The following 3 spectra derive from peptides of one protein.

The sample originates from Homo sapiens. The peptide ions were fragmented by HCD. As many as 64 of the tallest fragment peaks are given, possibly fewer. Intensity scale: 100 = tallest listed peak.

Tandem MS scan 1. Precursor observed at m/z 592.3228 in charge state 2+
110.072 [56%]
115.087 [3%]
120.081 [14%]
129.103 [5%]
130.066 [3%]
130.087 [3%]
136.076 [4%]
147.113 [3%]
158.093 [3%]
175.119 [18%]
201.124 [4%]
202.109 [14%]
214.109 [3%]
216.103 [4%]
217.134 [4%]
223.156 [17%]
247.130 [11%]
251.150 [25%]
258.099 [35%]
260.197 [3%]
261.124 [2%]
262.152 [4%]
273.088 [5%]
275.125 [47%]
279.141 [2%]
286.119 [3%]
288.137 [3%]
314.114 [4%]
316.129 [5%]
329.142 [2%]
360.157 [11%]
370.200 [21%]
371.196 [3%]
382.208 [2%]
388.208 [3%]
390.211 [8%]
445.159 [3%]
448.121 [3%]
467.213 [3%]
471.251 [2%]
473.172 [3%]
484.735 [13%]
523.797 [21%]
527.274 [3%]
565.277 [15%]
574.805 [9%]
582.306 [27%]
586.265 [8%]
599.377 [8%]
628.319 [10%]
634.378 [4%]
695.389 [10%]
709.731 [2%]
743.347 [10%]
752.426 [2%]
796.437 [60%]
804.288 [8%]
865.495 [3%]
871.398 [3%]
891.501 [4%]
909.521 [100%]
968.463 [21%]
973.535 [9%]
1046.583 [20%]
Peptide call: HHLTIPYFR (confidence 99%)
Peak labels: y7 909.521 | y6 796.437 | Imm-H 110.072 | b2 275.125 | y4 582.306 | HL internal 251.150 | y8^2+ 523.797 | b3-H2O 370.200 | y8 1046.583 | y1 175.119 | HL-CO internal 223.156 | y4-NH3 565.277 | Imm-F 120.081 | a2 247.130 | y5 695.389 | y6-NH3^2+ 390.211 | Imm-Y 136.076 | b3 388.208 | y1-NH3 158.093 | b4-H2O 471.251 | PY internal 261.124

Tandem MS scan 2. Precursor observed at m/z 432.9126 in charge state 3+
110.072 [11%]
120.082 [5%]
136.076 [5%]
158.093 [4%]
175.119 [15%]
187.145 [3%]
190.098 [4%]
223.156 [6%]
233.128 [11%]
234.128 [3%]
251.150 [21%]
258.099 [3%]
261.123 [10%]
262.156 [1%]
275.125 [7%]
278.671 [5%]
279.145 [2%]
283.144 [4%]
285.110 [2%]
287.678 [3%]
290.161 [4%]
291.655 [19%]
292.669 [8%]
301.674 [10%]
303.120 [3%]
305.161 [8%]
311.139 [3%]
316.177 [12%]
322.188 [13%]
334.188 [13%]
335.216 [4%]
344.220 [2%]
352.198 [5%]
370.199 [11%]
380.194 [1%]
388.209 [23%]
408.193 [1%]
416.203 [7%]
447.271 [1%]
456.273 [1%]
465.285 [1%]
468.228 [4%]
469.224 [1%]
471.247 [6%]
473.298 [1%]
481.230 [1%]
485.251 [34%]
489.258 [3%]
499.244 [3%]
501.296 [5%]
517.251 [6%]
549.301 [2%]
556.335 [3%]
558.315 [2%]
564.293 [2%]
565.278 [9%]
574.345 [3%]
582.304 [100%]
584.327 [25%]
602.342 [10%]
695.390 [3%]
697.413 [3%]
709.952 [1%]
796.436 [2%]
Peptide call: LHHLTIPYFR (confidence 99%)
Peak labels: y4 582.304 | y3 485.251 | b5-H2O 584.327 | b3 388.209 | b2 251.150 | y4^2+ 291.655 | y1 175.119 | y2 322.188 | HLT-H2O internal 334.188 | PY-CO internal 233.128 | b3-H2O 370.199 | Imm-H 110.072 | b5 602.342 | PY internal 261.123 | b5^2+ 301.674 | y4-NH3 565.278 | y2-NH3 305.161 | b5-H2O^2+ 292.669 | HH internal 275.125 | a2 223.156 | b4 501.296 | HLT internal 352.198 | Imm-Y 136.076 | Imm-F 120.082 | y4-NH3^2+ 283.144 | y1-NH3 158.093 | y3-NH3 468.228 | HHLT internal 489.258 | y5 695.390 | b6-H2O 697.413 | a5 574.345 | YF internal 311.139 | y4-H2O 564.293 | y6 796.436 | HLTI internal 465.285 | PYF internal 408.193 | a4 473.298

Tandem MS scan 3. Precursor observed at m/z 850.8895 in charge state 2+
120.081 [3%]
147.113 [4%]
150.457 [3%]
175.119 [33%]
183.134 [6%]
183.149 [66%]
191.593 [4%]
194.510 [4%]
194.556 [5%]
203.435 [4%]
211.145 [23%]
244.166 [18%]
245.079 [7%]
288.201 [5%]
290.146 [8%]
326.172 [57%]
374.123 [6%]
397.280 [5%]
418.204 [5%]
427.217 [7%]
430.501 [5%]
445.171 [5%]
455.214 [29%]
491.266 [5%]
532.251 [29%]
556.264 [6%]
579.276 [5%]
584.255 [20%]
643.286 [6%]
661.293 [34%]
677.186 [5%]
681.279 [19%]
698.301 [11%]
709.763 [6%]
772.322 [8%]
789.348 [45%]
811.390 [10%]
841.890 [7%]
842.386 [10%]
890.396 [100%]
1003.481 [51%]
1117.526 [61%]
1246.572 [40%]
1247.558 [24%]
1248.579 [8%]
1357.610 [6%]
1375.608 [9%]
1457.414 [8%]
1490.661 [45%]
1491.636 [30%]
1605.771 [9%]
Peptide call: PLDEENLTQENQDR (confidence 99%)
Peak labels: y7 890.396 | a2 183.149 | y9 1117.526 | b3 326.172 | y8 1003.481 | y6 789.348 | y10 1246.572 | y5 661.293 | y1 175.119 | y4 532.251 | b4 455.214 | b2 211.145 | b5 584.255 | b6-NH3 681.279 | b6 698.301 | parent-NH3^2+ 842.386 | b7 811.390 | y11 1375.608 | y2 290.146 | y6-NH3 772.322 | parent-H2O^2+ 841.890 | DE internal 245.079 | a4 427.217 | y5-H2O 643.286 | y11-H2O 1357.610 | a5 556.264 | DEE internal 374.123 | y3 418.204

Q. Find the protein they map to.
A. Alpha-1-antichymotrypsin (SERPINA3, P01011).

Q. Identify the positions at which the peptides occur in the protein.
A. PLDEENLTQENQDR (28-41), LHHLTIPYFR (246-255), HHLTIPYFR (247-255).

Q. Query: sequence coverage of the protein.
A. The peptides include 24 of the 423 residues of the protein (6%).